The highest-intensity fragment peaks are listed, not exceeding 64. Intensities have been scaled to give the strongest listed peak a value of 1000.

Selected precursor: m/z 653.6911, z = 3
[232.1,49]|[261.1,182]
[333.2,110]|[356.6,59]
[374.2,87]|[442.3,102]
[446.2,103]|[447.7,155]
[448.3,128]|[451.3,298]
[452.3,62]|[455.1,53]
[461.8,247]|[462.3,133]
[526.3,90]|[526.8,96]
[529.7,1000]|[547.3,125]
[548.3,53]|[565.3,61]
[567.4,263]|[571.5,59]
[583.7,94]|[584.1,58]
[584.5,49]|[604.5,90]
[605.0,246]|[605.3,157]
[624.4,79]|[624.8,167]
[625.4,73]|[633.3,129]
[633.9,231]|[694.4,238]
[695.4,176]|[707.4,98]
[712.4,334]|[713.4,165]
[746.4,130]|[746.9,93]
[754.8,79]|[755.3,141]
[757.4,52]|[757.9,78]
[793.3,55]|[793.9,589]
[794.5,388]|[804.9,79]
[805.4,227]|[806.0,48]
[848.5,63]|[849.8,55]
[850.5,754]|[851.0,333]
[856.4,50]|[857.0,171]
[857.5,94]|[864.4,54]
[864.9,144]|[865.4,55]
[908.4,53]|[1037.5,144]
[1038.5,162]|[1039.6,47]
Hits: {"[+304.2071]-FLM[+15.9949]PIEDVFTITGR": "99%"}
Explained intensity: 21%; Cleavages seen: 10 of 13; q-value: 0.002; From protein: Elongation factor Tu (tuf, A0A291QDM5); Protein's organism: Streptomyces formicae; Peptide ends: one end was not made by the enzyme; Stretches of unproven order: F1-L2, P4-I5, G13-R14
Peak assignments:
[232.1,49] y2|[261.1,182] unknown
[333.2,110] y3|[356.6,59] unknown
[374.2,87] unknown|[442.3,102] unknown
[446.2,103] y4|[447.7,155] unknown
[448.3,128] unknown|[451.3,298] unknown
[452.3,62] unknown|[455.1,53] unknown
[461.8,247] unknown|[462.3,133] unknown
[526.3,90] unknown|[526.8,96] unknown
[529.7,1000] unknown|[547.3,125] y5
[548.3,53] y5 13C|[565.3,61] b2
[567.4,263] unknown|[571.5,59] unknown
[583.7,94] b7++|[584.1,58] unknown
[584.5,49] unknown|[604.5,90] unknown
[605.0,246] unknown|[605.3,157] unknown
[624.4,79] unknown|[624.8,167] unknown
[625.4,73] unknown|[633.3,129] b8++
[633.9,231] unknown|[694.4,238] y6
[695.4,176] unknown|[707.4,98] b9++
[712.4,334] b3|[713.4,165] b3 13C
[746.4,130] unknown|[746.9,93] unknown
[754.8,79] unknown|[755.3,141] unknown
[757.4,52] b10++|[757.9,78] unknown
[793.3,55] y7|[793.9,589] unknown
[794.5,388] unknown|[804.9,79] b11-H2O++
[805.4,227] unknown|[806.0,48] unknown
[848.5,63] unknown|[849.8,55] unknown
[850.5,754] unknown|[851.0,333] unknown
[856.4,50] unknown|[857.0,171] unknown
[857.5,94] unknown|[864.4,54] unknown
[864.9,144] b12++|[865.4,55] unknown
[908.4,53] y8|[1037.5,144] y9
[1038.5,162] unknown|[1039.6,47] unknown

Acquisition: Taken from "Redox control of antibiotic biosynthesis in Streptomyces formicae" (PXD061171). The material is from Streptomyces formicae. Sample details: material: whole-cell biomass; medium: SFM agar; time: 5 days growth. The proteins had been digested by trypsin. Precursors were fragmented using CID; instrument: Orbitrap Eclipse. Fragment masses are of low resolution, good to about 0.5 m/z.